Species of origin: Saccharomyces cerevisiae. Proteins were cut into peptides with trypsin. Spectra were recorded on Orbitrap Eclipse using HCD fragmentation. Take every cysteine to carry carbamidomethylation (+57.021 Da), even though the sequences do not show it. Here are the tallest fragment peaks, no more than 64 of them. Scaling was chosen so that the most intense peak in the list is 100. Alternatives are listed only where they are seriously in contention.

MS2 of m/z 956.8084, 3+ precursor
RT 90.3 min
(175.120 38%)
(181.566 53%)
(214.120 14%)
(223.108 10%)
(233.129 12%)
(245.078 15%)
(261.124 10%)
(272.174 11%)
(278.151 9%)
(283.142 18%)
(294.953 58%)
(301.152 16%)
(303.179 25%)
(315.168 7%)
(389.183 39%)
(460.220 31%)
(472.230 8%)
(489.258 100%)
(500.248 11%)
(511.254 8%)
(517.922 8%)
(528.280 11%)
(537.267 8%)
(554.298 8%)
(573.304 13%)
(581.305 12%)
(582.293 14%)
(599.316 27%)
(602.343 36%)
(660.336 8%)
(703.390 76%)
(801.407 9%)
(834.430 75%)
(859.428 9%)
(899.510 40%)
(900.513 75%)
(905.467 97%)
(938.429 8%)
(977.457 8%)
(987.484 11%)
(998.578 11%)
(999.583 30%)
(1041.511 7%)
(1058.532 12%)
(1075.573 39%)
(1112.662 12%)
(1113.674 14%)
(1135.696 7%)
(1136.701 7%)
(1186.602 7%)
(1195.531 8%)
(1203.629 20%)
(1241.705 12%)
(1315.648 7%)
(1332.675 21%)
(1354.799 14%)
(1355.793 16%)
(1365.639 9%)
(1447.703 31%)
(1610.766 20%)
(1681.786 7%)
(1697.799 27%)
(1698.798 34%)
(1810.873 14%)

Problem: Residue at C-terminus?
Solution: Arginine (R).

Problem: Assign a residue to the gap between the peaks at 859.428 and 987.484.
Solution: Observed difference: 128.056. Matching residue: glutamine (Q). Residue mass: 128.059.

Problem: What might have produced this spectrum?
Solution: VNSLNAPYQALSYDEQK(ac)AMTIWQR (99%)

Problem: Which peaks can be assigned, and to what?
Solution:
mz,ion
175.120,y1
303.179,y2
489.258,y3
602.343,y4
703.390,y5
834.430,y6
905.467,y7
1075.573,y8
1203.629,y9
1332.675,y10
1447.703,y11
1610.766,y12
1697.799,y13
1810.873,y14
214.120,b2
301.152,b3
528.280,b5
599.316,b6
859.428,b8
987.484,b9
1058.532,b10
472.230,y3-NH3
1186.602,y9-NH3
1315.648,y10-NH3
283.142,b3-H2O
511.254,b5-NH3
581.305,b6-H2O
582.293,b6-NH3
1041.511,b10-NH3
233.129,internal-PY-CO
245.078,internal-DE
261.124,internal-PY
315.168,internal-NSL
389.183,internal-PYQ
460.220,internal-APYQ
573.304,internal-PYQAL
660.336,internal-PYQALS
1698.798,y13 13C

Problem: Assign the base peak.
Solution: It is y3 at m/z 489.258: the last 3 residues (WQR), charge 1+.

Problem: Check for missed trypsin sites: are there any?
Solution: No missed cleavages.